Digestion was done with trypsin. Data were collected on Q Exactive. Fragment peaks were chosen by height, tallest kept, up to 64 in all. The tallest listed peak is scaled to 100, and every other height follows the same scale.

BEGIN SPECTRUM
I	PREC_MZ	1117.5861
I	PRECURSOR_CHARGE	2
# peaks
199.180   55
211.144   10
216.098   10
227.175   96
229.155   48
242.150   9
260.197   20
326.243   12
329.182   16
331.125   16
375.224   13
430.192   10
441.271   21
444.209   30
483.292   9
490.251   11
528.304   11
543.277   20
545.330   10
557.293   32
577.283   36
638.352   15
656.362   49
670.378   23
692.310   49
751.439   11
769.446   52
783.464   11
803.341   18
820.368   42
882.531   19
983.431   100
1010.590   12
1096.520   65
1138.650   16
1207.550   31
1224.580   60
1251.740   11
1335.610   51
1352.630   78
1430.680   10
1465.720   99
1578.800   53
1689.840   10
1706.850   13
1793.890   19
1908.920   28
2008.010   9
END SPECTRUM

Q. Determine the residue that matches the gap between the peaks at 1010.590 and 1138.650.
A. Subtraction gives 128.060, which matches the residue mass of glutamine (Q) (128.059).

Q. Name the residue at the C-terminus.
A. The residue is lysine (K).

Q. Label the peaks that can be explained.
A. 199.180 a2, 216.098 int SQ, 227.175 b2, 242.150 int QL, 260.197 y2, 326.243 b3, 329.182 int SQL, 331.125 int DSQ, 375.224 y3, 430.192 int VDSQ, 441.271 b4, 444.209 int DSQL, 483.292 int QLLQ, 490.251 y4, 528.304 b5, 577.283 y5, 638.352 b6-H2O, 656.362 b6, 692.310 y6, 751.439 b7-H2O, 769.446 b7, 803.341 y7-NH3, 820.368 y7, 882.531 b8, 983.431 y8, 1010.590 b9, 1096.520 y9, 1138.650 b10, 1207.550 y10-NH3, 1224.580 y10, 1251.740 b11, 1335.610 y11-NH3, 1352.630 y11, 1465.720 y12, 1578.800 y13, 1689.840 y14-NH3, 1706.850 y14, 1793.890 y15, 1908.920 y16

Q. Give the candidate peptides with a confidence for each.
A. LLVDSQLLQQLYQDSDDLK (0.99)

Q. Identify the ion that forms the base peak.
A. m/z 983.431 = y8; the last 8 residues (YQDSDDLK), charge 1+.